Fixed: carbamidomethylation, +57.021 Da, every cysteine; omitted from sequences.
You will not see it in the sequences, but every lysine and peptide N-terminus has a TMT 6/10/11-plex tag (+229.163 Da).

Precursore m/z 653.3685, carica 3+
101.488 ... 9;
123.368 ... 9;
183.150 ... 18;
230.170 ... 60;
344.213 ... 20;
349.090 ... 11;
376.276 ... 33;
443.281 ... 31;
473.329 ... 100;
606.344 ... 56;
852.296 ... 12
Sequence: NVYPNEDTPIIPK (prob. 90%)
Modified residues: only the fixed ones
Monoisotopic mass: 1957.0926 Da
Mass error: -4.6 ppm
Share of listed intensity explained: 83%
Bond coverage: 5 of 12
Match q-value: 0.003
Termini: one end was not made by the enzyme
Marked peaks: tag ion (230.170); b(1) (344.213); y(1) (376.276); b(2) (443.281); y(2) (473.329); b(3) (606.344)

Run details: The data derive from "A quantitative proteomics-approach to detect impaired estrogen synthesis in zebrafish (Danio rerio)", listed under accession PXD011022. The sample is from Danio rerio. Experimental condition: material: testis; time: 21 days exposure. The protease used was trypsin. Mass spectrometer used: Q Exactive.